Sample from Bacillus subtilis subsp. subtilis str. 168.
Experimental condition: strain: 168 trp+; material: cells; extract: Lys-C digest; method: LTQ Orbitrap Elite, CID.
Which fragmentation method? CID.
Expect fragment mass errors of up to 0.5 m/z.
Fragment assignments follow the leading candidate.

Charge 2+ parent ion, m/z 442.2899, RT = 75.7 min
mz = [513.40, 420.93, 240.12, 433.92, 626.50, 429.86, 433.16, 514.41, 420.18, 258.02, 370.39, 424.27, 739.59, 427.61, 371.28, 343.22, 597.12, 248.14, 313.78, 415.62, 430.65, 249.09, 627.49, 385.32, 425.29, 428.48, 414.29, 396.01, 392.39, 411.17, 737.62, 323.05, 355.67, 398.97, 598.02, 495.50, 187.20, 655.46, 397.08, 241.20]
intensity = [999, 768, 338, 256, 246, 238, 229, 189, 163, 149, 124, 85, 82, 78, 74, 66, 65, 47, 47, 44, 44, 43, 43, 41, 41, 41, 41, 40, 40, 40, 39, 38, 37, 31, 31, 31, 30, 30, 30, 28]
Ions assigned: 513.40 is y4, 240.12 is b2-H2O, 626.50 is y5, 433.16 is precursor-H2O 2+, 514.41 is y4 M+1, 370.39 is y6 2+, 739.59 is y6, 371.28 is b3, 343.22 is a3, 313.78 is y5 2+, 627.49 is y5 M+1, 737.62 is b6
Ranking:
* (carb)-TLLPRLK - high, 85%
Chemical formula: C40H74N12O10; Calculated monoisotopic mass: 882.5651 Da; Bond coverage: 4 of 6; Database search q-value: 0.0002; Taxon: Bacillus subtilis; Observed mass: 882.565 Da; Order taken from the database: P4-L6